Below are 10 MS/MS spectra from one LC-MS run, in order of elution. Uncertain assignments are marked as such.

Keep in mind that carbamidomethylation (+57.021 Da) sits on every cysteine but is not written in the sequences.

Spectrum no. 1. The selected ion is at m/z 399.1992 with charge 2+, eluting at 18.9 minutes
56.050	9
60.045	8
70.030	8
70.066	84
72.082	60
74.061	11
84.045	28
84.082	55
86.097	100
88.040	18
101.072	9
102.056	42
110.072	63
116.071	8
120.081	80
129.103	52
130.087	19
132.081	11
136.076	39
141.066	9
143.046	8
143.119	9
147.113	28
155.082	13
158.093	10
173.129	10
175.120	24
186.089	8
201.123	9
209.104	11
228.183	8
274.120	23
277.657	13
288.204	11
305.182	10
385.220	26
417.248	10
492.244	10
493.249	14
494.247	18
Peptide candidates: unknown
Measured neutral mass: 796.384 Da

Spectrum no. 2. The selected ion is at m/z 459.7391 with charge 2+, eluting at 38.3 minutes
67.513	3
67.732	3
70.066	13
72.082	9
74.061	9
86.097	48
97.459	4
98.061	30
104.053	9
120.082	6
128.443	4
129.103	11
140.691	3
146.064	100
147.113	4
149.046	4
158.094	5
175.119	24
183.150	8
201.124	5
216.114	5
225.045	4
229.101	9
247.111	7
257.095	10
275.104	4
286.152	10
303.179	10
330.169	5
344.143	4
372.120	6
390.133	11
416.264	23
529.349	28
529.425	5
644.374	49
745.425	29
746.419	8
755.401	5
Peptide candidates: no reliable match
Measured neutral mass: 917.464 Da

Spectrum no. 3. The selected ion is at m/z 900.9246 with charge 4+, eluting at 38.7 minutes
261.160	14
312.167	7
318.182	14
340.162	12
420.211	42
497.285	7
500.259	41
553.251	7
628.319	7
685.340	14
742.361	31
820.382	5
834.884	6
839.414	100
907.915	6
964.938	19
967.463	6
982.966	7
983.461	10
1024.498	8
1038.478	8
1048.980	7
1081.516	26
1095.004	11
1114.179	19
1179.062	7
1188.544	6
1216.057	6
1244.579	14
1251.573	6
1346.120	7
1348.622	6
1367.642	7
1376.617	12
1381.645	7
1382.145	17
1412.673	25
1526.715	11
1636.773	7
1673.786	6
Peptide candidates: unassigned
Measured neutral mass: 3599.669 Da

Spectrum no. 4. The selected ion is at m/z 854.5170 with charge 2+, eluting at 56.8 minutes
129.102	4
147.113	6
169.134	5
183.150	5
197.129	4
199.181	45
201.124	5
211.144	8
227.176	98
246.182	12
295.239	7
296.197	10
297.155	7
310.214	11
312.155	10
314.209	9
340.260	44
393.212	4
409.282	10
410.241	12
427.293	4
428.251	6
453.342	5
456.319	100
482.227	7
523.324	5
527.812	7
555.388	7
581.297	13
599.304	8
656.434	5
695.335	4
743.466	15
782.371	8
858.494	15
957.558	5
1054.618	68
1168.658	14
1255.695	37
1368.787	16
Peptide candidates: not identified
Measured neutral mass: 1707.019 Da

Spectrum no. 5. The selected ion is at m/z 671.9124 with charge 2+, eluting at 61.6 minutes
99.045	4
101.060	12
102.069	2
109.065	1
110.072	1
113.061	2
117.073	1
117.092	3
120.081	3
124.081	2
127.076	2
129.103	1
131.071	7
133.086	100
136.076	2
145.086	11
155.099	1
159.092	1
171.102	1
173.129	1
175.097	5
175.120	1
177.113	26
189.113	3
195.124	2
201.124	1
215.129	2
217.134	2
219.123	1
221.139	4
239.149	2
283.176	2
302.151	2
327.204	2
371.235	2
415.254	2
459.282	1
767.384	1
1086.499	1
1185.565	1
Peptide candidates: no peptide assigned
Measured neutral mass: 1341.810 Da

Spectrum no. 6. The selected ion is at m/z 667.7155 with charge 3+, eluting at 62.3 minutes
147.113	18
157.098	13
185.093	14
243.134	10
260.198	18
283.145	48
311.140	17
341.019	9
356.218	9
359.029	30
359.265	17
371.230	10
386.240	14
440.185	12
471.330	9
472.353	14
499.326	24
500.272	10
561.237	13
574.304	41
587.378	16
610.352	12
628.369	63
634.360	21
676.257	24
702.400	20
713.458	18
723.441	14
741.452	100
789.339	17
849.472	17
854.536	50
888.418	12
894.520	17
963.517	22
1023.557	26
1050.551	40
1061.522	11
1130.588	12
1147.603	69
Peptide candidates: unknown
Measured neutral mass: 2000.125 Da

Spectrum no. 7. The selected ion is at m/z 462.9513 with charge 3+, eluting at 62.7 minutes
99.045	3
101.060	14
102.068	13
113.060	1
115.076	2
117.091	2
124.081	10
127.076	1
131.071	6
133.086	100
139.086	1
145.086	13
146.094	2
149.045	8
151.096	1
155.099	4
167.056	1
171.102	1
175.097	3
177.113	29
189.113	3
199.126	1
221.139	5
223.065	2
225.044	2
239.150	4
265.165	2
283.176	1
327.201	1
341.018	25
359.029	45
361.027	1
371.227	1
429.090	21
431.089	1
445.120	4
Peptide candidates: unknown
Measured neutral mass: 1385.832 Da

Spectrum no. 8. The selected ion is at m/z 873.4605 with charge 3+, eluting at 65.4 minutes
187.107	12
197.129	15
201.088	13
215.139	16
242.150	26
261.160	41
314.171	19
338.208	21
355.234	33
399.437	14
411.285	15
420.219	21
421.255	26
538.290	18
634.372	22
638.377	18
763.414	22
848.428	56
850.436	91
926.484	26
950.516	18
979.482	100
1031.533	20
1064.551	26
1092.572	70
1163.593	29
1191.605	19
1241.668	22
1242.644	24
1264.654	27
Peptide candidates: no peptide assigned
Measured neutral mass: 2617.360 Da

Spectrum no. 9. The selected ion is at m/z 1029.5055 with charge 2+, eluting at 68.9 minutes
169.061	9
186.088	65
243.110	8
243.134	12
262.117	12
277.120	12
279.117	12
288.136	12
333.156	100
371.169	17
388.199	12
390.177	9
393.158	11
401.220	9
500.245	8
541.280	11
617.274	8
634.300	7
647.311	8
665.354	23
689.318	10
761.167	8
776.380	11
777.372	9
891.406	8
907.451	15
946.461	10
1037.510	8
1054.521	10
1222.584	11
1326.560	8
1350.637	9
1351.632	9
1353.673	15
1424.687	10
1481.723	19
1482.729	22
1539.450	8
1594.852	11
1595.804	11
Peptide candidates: unknown
Measured neutral mass: 2056.996 Da

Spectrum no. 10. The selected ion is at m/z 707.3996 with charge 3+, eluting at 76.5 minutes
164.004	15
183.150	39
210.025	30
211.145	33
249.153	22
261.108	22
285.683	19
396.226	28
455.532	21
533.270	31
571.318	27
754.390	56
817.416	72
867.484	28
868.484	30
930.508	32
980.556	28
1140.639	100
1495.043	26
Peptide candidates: none found
Measured neutral mass: 2119.177 Da

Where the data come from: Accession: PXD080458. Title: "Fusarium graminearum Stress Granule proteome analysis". Organism: Fusarium graminearum. The study characterises heat shock-induced stress granule-like structures in the wheat pathogen Fusarium graminearum, using purification followed by RNA-seq and proteomics. Proteins in the stress granule-enriched fraction were compared with whole-cell lysate under heat shock to find putative stress granule components, such as the mRNA export factor FgYra1. Recorded for this sample: extract: stress granule-enriched fraction. Proteins were proteolysed with trypsin. MS used: Q Exactive.